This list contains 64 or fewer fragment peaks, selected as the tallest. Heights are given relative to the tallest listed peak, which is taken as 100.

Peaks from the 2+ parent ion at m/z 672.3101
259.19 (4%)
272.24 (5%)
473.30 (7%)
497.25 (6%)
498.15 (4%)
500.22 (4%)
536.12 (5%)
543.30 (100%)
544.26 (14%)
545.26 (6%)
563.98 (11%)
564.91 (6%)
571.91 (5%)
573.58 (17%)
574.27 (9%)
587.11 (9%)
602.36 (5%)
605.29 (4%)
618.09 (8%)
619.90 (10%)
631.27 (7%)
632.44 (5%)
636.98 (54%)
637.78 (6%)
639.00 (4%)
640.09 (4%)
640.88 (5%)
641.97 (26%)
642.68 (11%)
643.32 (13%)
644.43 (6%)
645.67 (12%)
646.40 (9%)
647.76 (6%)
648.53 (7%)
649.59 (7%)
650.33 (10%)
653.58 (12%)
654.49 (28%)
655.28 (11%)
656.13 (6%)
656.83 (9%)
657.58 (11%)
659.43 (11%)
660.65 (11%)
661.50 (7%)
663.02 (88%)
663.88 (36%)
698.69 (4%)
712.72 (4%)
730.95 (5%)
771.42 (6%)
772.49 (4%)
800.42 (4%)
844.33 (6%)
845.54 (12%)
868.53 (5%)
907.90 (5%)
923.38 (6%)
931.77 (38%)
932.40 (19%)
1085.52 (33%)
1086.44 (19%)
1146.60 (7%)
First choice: (cam)-NSPGC(cam)QVASNPR (prob. 85%)
Modifications: carbamidomethylation on the N-terminus and carbamidomethylation on C5
Elemental formula: C52H86N20O20S
Calculated mass: 1342.6048 Da
Precursor error: +0.6 ppm
Share of listed intensity explained: 37%
Bond coverage: 7 of 11
Observed mass: 1342.606 Da
Order not fixed by the main ion series: P3-C5, S9-N10, P11-R12
Peak assignments:
259.19 → b2
272.24 → y2
473.30 → y4
543.30 → y10^2+
544.26 → y5
587.11 → y11^2+
643.32 → y6
644.43 → y6 13C
663.02 → parent-18^2+
771.42 → y7
772.49 → y7 13C
800.42 → b7
1085.52 → y10
1086.44 → y10 13C

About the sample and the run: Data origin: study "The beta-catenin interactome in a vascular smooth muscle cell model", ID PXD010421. organism=Rattus norvegicus. Sample conditions: strain: A10 (ATCC CRL-1476); material: aortic vascular smooth muscle cells; medium: high glucose DMEM with 10% fetal bovine serum; treatment: rabbit serum control pull-down; extract: immunoprecipitate eluate. Protease used: trypsin. MS2 spectra: CID, acquired on LTQ Orbitrap Elite. Fragment masses are of low resolution, good to about 0.5 m/z.